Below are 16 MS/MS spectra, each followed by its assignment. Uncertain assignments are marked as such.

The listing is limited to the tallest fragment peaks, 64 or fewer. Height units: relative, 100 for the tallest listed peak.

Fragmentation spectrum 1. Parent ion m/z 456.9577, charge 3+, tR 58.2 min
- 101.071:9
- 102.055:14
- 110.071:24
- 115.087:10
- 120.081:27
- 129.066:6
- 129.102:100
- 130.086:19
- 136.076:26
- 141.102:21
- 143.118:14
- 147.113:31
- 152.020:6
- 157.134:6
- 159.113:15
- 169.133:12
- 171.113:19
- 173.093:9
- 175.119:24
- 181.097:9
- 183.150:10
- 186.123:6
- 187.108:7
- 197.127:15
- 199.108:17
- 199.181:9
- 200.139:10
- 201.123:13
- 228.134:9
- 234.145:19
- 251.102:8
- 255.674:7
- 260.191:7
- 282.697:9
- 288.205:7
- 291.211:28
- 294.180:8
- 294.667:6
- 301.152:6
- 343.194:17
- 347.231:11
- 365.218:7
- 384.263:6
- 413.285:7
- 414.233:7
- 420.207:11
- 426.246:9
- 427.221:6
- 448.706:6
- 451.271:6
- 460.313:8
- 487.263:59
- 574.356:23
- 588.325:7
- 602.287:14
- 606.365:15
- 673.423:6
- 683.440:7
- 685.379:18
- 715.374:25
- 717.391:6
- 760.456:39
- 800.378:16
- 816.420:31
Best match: [+57.0215]-KKVPVSVNLLSK (0.75)
Annotation:
* 129.102 = y1-H2O+
* 130.086 = y1-NH3+
* 147.113 = y1+
* 186.123 = b1+
* 234.145 = y2+
* 255.674 = b4++
* 347.231 = y3+
* 413.285 = b3+
* 460.313 = y4+
* 574.356 = y5+
* 673.423 = y6+
* 760.456 = y7+

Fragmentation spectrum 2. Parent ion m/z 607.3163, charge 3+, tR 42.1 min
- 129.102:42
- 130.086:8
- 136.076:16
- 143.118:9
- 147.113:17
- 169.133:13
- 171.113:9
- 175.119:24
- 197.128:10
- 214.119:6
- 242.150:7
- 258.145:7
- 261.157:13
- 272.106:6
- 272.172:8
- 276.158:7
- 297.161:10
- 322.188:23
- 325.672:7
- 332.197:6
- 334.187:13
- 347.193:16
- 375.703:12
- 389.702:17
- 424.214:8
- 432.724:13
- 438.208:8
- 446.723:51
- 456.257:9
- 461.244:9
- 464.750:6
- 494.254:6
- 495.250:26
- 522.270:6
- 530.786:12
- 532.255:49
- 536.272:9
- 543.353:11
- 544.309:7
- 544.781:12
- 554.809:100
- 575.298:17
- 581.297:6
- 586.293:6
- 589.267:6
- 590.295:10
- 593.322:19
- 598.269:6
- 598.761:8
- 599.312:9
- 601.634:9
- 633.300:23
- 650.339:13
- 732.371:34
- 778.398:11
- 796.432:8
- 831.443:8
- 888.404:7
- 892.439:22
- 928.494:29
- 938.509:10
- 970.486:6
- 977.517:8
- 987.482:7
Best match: [+57.0215]-RELHGQNPVVTPC[+71.0371]NK (0.70)
Annotation:
* 129.102 = y1-H2O+
* 130.086 = y1-NH3+
* 147.113 = y1+
* 169.133 = int(PV-CO)
* 197.128 = int(PV)
* 261.157 = y2+
* 272.106 = int(PC[+71.0371])
* 297.161 = b4++
* 325.672 = b5++
* 389.702 = b6++
* 438.208 = b7-NH3++
* 446.723 = b7++
* 456.257 = b3+
* 464.750 = y8++
* 495.250 = b8++
* 532.255 = y4+
* 536.272 = b9-NH3++
* 544.781 = b9++
* 593.322 = b4+
* 601.634 = precursor-NH3+++
* 633.300 = y5+
* 650.339 = b5+
* 732.371 = y6+
* 778.398 = b6+
* 831.443 = y7+
* 892.439 = b7+
* 928.494 = y8+

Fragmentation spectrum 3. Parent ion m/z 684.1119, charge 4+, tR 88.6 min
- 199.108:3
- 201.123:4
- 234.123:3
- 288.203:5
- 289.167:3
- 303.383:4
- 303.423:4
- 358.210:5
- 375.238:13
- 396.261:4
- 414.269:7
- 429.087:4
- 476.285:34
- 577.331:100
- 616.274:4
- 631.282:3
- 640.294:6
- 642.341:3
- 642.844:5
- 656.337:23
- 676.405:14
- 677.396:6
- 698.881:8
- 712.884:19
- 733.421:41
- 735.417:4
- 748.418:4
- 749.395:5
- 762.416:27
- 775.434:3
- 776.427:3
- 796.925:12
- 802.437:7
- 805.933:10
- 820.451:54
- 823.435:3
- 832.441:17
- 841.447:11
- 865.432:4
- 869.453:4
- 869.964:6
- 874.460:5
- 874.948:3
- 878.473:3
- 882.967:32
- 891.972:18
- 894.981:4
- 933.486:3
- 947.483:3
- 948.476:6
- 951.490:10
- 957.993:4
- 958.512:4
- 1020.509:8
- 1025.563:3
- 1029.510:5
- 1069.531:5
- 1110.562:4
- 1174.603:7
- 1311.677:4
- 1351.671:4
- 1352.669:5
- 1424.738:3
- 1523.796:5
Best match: KLATPTYGDLNHLVSATMSGVTTSLR (0.99)
Precursor mass error: +0.7 ppm | Termini: one end was not made by the enzyme
Annotation:
* 199.108 = int(TP)
* 201.123 = int(VT)
* 288.203 = y2+
* 289.167 = y5++
* 358.210 = y3-NH3+
* 375.238 = y3+
* 396.261 = b4-H2O+
* 414.269 = b4+
* 476.285 = y4+
* 577.331 = y5+
* 656.337 = b12++
* 676.405 = y6+
* 712.884 = b13++
* 733.421 = y7+
* 762.416 = b14++
* 775.434 = b7+
* 796.925 = b15-H2O++
* 802.437 = y8-H2O+
* 805.933 = b15++
* 820.451 = y8+
* 832.441 = b8+
* 841.447 = b16++
* 882.967 = b17-H2O++
* 891.972 = b17++
* 933.486 = y9-H2O+
* 947.483 = b9+
* 948.476 = b18-H2O++
* 951.490 = y9+
* 1020.509 = b20-H2O++
* 1029.510 = b20++
* 1174.603 = b11+
* 1311.677 = b12+
* 1424.738 = b13+
* 1523.796 = b14+

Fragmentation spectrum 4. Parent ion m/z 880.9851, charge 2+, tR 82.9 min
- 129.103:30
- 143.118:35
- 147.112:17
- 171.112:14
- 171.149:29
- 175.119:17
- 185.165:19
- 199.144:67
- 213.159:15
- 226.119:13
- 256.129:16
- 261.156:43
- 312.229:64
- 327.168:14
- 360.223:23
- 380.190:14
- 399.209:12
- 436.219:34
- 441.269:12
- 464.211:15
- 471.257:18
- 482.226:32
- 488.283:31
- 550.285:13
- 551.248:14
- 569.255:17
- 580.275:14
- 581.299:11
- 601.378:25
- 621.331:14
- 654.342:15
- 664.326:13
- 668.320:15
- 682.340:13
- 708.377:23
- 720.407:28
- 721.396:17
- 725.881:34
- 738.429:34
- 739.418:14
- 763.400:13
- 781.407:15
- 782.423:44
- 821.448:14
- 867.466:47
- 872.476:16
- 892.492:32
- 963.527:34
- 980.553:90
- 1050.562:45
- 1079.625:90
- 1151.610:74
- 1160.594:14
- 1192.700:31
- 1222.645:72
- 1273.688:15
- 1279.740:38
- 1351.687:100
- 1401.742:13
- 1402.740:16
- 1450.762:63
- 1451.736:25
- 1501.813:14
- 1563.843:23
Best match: GLD[-18.0106]VDSLVIEHIQVNK (0.45) / GLDVD[-18.0106]SLVIEHIQVNK (0.45)
Annotation under the best match:
* 129.103 = y1-H2O+
* 143.118 = a2+
* 147.112 = y1+
* 171.112 = b2+
* 185.165 = int(LV-CO)
* 213.159 = int(LV)
* 261.156 = y2+
* 360.223 = y3+
* 464.211 = b5-H2O+
* 471.257 = y4-NH3+
* 482.226 = b5+
* 488.283 = y4+
* 551.248 = b6-H2O+
* 569.255 = b6+
* 601.378 = y5+
* 654.342 = a7+
* 664.326 = b7-H2O+
* 682.340 = b7+
* 721.396 = y6-NH3+
* 738.429 = y6+
* 763.400 = b8-H2O+
* 781.407 = b8+
* 867.466 = y7+
* 872.476 = precursor-NH3++
* 963.527 = y8-NH3+
* 980.553 = y8+
* 1079.625 = y9+
* 1160.594 = b11+
* 1192.700 = y10+
* 1273.688 = b12+
* 1279.740 = y11+
* 1401.742 = b13+
* 1402.740 = b13+ isotope

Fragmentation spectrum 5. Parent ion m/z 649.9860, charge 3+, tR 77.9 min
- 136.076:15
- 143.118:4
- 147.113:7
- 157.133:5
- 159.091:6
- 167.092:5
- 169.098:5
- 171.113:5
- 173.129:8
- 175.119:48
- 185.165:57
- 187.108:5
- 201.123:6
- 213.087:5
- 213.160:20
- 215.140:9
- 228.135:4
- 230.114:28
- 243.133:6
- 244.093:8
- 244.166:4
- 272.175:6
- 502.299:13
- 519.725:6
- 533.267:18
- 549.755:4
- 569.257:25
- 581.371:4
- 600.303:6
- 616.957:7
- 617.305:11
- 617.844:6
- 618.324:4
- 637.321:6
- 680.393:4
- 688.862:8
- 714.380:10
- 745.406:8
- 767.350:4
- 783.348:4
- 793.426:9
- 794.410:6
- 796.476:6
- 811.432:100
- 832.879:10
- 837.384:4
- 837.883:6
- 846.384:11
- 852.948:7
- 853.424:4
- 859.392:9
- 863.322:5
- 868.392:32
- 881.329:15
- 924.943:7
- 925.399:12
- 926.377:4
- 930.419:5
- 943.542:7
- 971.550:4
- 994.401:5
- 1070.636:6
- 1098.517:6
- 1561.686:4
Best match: VLAGETLSVNDPPDVLDR + a calcium ion in place of two protons (+37.947 Da) (site open) (0.40)
Annotation:
* 169.098 = int(SV-H2O)
* 173.129 = int(LS-CO)
* 175.119 = y1+
* 185.165 = a2+
* 187.108 = int(SV)
* 201.123 = int(LS)
* 213.087 = int(DP)
* 213.160 = b2+
* 215.140 = int(TL)
* 502.299 = y4+
* 600.303 = y5-NH3+
* 616.957 = y17+++
* 637.321 = int(PPDVLD)
* 714.380 = y6+
* 793.426 = y7-H2O+
* 794.410 = y7-NH3+
* 811.432 = y7+
* 832.879 = y15++
* 859.392 = y16-H2O++
* 868.392 = y16++
* 924.943 = y17++

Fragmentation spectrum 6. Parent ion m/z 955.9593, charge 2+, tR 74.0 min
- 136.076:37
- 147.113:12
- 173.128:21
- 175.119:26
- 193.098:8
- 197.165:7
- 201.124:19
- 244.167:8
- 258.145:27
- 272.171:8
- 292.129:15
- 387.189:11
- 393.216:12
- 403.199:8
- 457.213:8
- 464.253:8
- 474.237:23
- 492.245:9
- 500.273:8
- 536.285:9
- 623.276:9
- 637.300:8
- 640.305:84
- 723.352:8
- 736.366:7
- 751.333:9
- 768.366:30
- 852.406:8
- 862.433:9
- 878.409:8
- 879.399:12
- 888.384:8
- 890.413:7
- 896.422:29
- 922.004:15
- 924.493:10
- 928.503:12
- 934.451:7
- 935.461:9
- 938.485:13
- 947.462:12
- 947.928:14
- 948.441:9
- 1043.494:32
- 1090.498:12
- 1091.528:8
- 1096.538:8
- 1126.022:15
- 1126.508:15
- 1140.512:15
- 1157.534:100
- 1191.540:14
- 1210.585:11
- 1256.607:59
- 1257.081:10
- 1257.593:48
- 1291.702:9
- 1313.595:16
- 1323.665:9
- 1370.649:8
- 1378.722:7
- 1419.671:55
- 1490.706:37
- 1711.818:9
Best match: SLGYAYVNFQQPAD[-18.0106]AER (0.60) / SLGYAYVNFQQPADAE[-18.0106]R (0.25)
Annotation under the best match:
* 136.076 = immonium Y
* 173.128 = a2+
* 175.119 = y1+
* 201.124 = b2+
* 258.145 = b3+
* 292.129 = int(GYA)
* 403.199 = b4-H2O+
* 464.253 = a5+
* 474.237 = b5-H2O+
* 492.245 = b5+
* 623.276 = y6-NH3+
* 637.300 = b6-H2O+
* 640.305 = y6+
* 736.366 = b7-H2O+
* 751.333 = y7-NH3+
* 768.366 = y7+
* 878.409 = y8-H2O+
* 879.399 = y8-NH3+
* 896.422 = y8+
* 1043.494 = y9+
* 1140.512 = y10-NH3+
* 1157.534 = y10+
* 1256.607 = y11+
* 1419.671 = y12+
* 1490.706 = y13+

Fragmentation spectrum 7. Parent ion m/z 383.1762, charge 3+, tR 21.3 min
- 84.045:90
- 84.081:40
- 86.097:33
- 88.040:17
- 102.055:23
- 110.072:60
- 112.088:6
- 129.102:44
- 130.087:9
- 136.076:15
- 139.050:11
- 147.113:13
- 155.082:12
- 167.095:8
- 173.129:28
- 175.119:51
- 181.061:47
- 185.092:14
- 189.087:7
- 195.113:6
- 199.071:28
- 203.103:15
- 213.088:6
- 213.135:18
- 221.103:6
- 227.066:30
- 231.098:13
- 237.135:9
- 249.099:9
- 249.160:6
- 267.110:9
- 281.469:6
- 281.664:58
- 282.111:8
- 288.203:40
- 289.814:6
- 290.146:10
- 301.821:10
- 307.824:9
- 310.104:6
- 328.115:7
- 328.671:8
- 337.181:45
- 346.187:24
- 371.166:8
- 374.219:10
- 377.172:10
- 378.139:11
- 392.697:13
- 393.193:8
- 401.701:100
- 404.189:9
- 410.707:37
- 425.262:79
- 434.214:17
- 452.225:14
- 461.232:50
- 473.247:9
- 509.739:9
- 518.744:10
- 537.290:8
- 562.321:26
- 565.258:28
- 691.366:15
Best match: [-18.0106]-EDTEEHHLR (0.85)
Precursor mass error: +1.2 ppm
Annotation:
* 84.045 = a1+
* 86.097 = immonium L/I
* 88.040 = immonium D
* 102.055 = immonium E
* 110.072 = immonium H
* 112.088 = immonium R-NH3
* 175.119 = y1+
* 199.071 = a2+
* 203.103 = int(TE-CO)
* 213.088 = int(TE-H2O)
* 213.135 = y3++
* 227.066 = b2+
* 231.098 = int(TE)
* 249.099 = int(EH-H2O)
* 267.110 = int(EH)
* 281.664 = y4++
* 288.203 = y2+
* 307.824 = y7+++
* 310.104 = b3-H2O+
* 328.115 = b3+
* 337.181 = y5-H2O++
* 346.187 = y5++
* 377.172 = precursor-H2O+++
* 401.701 = y6-H2O++
* 410.707 = y6++
* 425.262 = y3+
* 452.225 = y7-H2O++
* 461.232 = y7++
* 509.739 = y8-H2O++
* 518.744 = y8++
* 562.321 = y4+
* 691.366 = y5+

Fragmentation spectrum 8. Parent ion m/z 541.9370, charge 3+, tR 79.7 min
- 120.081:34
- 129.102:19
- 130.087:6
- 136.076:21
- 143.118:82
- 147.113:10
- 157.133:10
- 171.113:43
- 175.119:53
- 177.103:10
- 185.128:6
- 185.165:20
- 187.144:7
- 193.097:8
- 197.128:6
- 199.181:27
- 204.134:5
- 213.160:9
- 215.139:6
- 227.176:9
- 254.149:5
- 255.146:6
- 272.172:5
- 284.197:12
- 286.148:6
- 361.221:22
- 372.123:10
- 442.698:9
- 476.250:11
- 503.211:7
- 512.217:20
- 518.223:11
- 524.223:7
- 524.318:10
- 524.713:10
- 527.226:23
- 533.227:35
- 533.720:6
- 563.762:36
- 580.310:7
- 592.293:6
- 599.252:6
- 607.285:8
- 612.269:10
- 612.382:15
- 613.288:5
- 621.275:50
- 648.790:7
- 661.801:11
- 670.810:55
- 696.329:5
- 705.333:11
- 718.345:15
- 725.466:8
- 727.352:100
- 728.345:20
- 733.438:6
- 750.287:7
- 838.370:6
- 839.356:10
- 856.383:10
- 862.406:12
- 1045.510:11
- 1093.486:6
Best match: AVLVDLEPGTMDSVR plus a sodium ion in place of a proton (+21.982 Da), site not determined (0.90)
Annotation:
* 143.118 = a2+
* 171.113 = b2+
* 175.119 = y1+
* 185.165 = int(VL-CO)
* 213.160 = int(VL)
* 284.197 = b3+
* 361.221 = y3+
* 476.250 = y4+
* 563.762 = y10++
* 607.285 = y5+
* 612.269 = y11-H2O++
* 621.275 = y11++
* 661.801 = y12-H2O++
* 670.810 = y12++
* 718.345 = y13-H2O++
* 727.352 = y13++
* 862.406 = y8+

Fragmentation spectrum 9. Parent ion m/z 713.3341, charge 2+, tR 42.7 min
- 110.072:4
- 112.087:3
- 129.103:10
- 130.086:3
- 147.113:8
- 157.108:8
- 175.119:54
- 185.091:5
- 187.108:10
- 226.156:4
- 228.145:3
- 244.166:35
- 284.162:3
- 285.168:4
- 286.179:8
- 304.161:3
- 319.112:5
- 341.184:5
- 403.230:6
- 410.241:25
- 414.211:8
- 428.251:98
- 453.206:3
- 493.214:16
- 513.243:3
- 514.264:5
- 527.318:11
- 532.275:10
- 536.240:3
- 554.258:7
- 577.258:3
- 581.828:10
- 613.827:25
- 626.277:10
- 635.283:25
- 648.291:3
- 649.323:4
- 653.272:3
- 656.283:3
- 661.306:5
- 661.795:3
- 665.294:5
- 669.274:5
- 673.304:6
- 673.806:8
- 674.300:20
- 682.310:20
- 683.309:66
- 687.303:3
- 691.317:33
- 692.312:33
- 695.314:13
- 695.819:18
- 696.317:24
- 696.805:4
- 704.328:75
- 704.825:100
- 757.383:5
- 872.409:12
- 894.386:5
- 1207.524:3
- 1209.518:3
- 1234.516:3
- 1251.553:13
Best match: RAGELTEDEVER plus a sodium ion in place of a proton (+21.982 Da), site not determined (0.90)
Annotation:
* 112.087 = immonium R-NH3
* 157.108 = y1-H2O+
* 175.119 = y1+
* 228.145 = b2+
* 285.168 = b3+
* 304.161 = y2+
* 403.230 = y3+
* 414.211 = b4+
* 536.240 = y4-H2O+
* 554.258 = y4+
* 626.277 = b11++
* 635.283 = y11++
* 669.274 = y5+
* 704.328 = precursor-H2O++
* 704.825 = precursor-NH3++
* 757.383 = b7+
* 872.409 = b8+
* 1234.516 = b11-NH3+
* 1251.553 = b11+

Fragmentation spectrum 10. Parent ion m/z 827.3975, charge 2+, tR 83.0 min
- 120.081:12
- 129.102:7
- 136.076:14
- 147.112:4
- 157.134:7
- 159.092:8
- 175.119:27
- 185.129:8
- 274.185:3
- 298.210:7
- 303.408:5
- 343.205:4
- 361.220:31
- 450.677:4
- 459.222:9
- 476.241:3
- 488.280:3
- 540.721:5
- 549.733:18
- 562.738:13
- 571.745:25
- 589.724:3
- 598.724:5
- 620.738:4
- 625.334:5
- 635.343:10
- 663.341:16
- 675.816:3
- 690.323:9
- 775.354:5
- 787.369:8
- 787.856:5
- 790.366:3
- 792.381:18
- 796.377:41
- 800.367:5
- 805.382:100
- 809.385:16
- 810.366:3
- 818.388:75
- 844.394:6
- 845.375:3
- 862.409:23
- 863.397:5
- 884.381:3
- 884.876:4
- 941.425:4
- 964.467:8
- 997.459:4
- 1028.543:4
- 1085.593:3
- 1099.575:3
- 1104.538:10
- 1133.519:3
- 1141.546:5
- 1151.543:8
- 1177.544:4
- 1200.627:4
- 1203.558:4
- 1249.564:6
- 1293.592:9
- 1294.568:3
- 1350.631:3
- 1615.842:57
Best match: AILVDLEPGTMDSVR plus a calcium ion in place of two protons (+37.947 Da), site not determined (0.90)
Annotation:
* 157.134 = a2+
* 175.119 = y1+
* 185.129 = b2+
* 274.185 = y2+
* 298.210 = b3+
* 343.205 = y3-H2O+
* 361.220 = y3+
* 459.222 = y4-NH3+
* 476.241 = y4+
* 620.738 = y11-NH3++
* 635.343 = a6+
* 663.341 = b6+
* 690.323 = y6-H2O+
* 792.381 = b7+
* 818.388 = precursor-H2O++
* 844.394 = y8-H2O+
* 845.375 = y8-NH3+
* 862.409 = y8+
* 1104.538 = y10+

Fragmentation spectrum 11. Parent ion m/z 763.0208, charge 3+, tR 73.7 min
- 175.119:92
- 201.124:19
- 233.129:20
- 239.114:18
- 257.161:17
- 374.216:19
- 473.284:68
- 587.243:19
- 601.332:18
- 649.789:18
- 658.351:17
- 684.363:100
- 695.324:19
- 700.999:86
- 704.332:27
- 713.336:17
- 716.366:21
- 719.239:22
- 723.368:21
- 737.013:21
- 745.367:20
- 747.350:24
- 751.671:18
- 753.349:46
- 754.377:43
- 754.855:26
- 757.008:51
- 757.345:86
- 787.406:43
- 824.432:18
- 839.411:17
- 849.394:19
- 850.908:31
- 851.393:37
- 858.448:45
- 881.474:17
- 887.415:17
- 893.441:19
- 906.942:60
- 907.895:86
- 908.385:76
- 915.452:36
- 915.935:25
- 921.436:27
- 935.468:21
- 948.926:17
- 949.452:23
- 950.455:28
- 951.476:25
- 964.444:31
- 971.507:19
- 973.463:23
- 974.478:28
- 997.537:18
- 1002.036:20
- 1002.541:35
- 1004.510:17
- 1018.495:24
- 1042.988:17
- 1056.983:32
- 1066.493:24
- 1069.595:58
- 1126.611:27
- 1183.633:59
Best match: none found

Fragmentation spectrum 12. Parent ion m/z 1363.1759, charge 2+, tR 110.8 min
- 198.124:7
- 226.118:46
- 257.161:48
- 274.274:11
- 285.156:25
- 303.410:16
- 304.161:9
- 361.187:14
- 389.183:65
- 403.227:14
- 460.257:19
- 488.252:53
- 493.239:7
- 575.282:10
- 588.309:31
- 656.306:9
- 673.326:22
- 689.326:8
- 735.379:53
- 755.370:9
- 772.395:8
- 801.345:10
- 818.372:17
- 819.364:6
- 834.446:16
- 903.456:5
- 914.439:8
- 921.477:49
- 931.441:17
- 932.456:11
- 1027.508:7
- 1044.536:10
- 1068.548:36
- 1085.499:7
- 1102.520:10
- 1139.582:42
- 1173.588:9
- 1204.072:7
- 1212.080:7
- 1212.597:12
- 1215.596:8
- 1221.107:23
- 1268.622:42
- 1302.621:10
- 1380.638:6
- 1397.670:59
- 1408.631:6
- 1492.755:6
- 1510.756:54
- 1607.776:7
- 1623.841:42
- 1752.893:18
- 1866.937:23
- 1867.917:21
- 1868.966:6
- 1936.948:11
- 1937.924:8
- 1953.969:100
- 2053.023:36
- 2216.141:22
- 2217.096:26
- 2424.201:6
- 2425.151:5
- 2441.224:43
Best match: not identified

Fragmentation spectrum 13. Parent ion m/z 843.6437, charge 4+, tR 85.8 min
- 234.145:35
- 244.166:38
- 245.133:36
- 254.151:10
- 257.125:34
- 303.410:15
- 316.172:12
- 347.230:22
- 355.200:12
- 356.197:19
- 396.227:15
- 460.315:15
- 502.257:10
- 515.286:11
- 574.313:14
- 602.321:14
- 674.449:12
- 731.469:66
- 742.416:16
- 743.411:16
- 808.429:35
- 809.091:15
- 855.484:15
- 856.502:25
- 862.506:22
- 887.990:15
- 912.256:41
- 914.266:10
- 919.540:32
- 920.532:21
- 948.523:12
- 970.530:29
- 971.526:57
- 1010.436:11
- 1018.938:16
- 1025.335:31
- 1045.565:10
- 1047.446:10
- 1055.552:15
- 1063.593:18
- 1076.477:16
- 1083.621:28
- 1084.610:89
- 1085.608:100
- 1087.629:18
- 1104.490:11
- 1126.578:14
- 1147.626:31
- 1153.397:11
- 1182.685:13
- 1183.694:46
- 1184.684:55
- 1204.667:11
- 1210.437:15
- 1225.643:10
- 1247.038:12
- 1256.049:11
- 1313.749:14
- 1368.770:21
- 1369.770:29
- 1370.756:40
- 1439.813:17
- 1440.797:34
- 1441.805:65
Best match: not identified

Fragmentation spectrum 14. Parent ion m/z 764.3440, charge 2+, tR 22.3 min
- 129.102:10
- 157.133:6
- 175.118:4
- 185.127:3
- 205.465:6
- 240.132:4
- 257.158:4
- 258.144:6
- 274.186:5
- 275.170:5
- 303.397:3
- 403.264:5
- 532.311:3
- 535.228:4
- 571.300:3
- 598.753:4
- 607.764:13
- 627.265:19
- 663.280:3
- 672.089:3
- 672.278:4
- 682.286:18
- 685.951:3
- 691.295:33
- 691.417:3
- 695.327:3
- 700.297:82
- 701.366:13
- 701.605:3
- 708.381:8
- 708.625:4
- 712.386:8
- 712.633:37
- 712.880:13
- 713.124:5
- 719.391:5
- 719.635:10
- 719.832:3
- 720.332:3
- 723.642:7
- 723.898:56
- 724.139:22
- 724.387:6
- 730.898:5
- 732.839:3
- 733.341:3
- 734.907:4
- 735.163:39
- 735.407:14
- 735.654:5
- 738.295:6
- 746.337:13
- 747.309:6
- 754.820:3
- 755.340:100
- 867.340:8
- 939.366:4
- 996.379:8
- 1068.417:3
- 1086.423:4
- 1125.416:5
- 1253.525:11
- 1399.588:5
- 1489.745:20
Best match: ALEKEEEEEKQK with a calcium ion in place of two protons (+37.947 Da) (unlocalised) (0.90)
Annotation:
* 129.102 = y1-H2O+
* 157.133 = a2+
* 185.127 = b2+
* 257.158 = y2-H2O+
* 258.144 = y2-NH3+
* 275.170 = y2+
* 403.264 = y3+
* 532.311 = y4+
* 571.300 = b5+
* 598.753 = y9-H2O++
* 607.764 = y9++
* 627.265 = b10++
* 663.280 = y10-H2O++
* 672.278 = y10++
* 682.286 = b11-H2O++
* 691.295 = b11++
* 719.832 = y11-H2O++
* 720.332 = y11-H2O++ isotope
* 738.295 = b6+
* 755.340 = precursor-H2O++
* 867.340 = b7+
* 939.366 = y7-H2O+
* 996.379 = b8+
* 1068.417 = y8-H2O+
* 1086.423 = y8+
* 1125.416 = b9+
* 1253.525 = b10+

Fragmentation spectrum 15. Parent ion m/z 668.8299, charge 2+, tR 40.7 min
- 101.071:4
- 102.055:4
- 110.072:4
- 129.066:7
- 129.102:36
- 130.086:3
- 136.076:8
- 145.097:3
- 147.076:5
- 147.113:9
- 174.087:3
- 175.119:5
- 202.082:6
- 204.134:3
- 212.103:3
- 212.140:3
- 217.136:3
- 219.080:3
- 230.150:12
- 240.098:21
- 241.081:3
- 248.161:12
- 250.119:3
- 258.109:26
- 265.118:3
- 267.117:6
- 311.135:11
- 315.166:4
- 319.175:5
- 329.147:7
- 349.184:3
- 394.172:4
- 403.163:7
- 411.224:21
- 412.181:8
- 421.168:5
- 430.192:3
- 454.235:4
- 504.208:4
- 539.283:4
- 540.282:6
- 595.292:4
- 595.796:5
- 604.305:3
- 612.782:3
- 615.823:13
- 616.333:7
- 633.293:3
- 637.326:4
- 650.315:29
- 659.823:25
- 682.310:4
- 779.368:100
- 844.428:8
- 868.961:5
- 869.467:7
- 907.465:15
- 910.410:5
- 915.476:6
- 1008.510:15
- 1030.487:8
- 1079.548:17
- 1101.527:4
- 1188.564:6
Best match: EQATKPSFESGR (0.99)
Precursor mass error: +2.5 ppm | Termini: one end was not made by the enzyme
Annotation:
* 101.071 = immonium Q
* 102.055 = a1+
* 175.119 = y1+
* 212.140 = int(TK-H2O)
* 230.150 = int(TK)
* 240.098 = b2-H2O+
* 241.081 = b2-NH3+
* 258.109 = b2+
* 311.135 = b3-H2O+
* 319.175 = y3+
* 329.147 = b3+
* 412.181 = b4-H2O+
* 430.192 = b4+
* 454.235 = y8++
* 540.282 = y10++
* 595.292 = y5+
* 595.796 = y11-NH3++
* 604.305 = y11++
* 637.326 = b6-H2O+
* 659.823 = precursor-H2O++
* 682.310 = y6+
* 779.368 = y7+
* 907.465 = y8+
* 1008.510 = y9+
* 1079.548 = y10+

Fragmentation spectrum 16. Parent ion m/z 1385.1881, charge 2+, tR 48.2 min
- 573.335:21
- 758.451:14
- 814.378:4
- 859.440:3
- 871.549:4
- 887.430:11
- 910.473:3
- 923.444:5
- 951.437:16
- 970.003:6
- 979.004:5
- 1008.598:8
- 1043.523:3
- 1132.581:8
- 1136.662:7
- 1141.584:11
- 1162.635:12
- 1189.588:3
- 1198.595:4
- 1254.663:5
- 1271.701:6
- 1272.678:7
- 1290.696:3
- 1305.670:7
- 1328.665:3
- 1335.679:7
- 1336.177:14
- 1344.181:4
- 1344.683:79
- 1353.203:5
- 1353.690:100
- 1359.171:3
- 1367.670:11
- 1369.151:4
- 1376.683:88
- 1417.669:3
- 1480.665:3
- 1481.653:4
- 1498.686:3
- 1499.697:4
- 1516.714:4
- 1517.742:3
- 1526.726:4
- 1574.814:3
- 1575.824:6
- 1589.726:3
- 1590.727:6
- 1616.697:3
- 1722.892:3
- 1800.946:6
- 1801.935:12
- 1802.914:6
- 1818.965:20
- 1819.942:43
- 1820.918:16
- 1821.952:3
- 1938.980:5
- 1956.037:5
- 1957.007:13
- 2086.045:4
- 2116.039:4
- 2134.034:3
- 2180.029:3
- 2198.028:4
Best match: GVAM[+15.9949]NPVEHPFGGGNH[+15.9949]QHIGKPSTIR (0.40)
Annotation:
* 573.335 = y5+
* 758.451 = y7+
* 814.378 = b8+
* 871.549 = y8+
* 923.444 = a9+
* 951.437 = b9+
* 970.003 = y18-NH3++
* 1008.598 = y9+
* 1132.581 = y21-NH3++
* 1136.662 = y10+
* 1189.588 = y22-NH3++
* 1271.701 = y11-H2O+
* 1272.678 = y11-NH3+
* 1376.683 = precursor-NH3++
* 1480.665 = b15+
* 1574.814 = y15+
* 1616.697 = b16-NH3+
* 1800.946 = y17-H2O+
* 1801.935 = y17-NH3+
* 1818.965 = y17+
* 1938.980 = y18-NH3+
* 2180.029 = b21-NH3+

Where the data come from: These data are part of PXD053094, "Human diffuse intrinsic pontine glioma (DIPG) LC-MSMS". Sample: Homo sapiens. Sample conditions: material: anti-Flag immunoprecipitate from whole-cell lysate; extract: Flag affinity pull-down, SDS-PAGE gel bands. Digestion: trypsin. Note that the data were acquired on Q Exactive HF with HCD fragmentation.